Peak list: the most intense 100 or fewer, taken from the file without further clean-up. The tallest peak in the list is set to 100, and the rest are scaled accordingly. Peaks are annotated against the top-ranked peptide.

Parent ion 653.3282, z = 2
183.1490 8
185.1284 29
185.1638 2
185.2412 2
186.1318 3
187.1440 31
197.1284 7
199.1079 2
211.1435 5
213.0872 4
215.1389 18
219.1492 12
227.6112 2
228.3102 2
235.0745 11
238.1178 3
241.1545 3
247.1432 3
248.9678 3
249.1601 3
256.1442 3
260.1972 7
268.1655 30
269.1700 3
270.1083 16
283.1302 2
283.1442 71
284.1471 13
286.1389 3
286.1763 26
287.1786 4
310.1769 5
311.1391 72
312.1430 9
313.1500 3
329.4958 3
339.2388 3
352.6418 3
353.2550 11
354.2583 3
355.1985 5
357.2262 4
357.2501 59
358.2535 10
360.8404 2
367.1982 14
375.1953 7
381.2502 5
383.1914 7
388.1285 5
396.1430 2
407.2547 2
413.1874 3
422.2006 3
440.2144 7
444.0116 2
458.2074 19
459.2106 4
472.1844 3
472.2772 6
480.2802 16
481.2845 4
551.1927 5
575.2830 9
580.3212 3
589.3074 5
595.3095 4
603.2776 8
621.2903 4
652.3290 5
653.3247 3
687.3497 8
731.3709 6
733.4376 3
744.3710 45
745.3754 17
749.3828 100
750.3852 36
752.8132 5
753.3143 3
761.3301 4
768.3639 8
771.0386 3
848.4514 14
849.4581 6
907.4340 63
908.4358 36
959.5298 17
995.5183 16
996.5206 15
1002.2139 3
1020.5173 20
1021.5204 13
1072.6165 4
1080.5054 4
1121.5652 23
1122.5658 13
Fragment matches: 310.18: y2 +YK | 367.20: y3 +G | 480.28: y4 +L | 595.31: y5 +D | 749.38: y7 +PG | 375.20: y7^2+ | 848.45: y8 +V | 995.52: y9 +F | 311.14: b2 +FY | 458.21: b3 +F | 731.37: y7-H2O | 283.14: a2 | 653.32: precursor^2+ | 270.11: internal PGD | 286.14: internal GDL | 383.19: internal PGDL | 440.21: internal PGDLG | 603.28: internal PGDLGY | 284.15: a2 13C | 312.14: b2 13C | 459.21: b3 13C | 481.28: y4 13C | 750.39: y7 13C | 849.46: y8 13C | 996.52: y9 13C
Top candidate: FYFVPGDLGYK
How sure: 99%
Mods: none
Chemical formula: C66H88N12O16
Theoretical neutral mass: 1304.6441 Da
Explained intensity: 41%
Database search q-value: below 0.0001
Taxon: Chlorobaculum tepidum
Order not shown by the fragments: F1-Y2, P5-G6, Y10-K11

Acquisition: The sample is from Chlorobaculum tepidum TLS. The sample: material: whole cell lysate; time: 40 hours post incubation. Protein digestion was performed with trypsin. Dissociation method: HCD.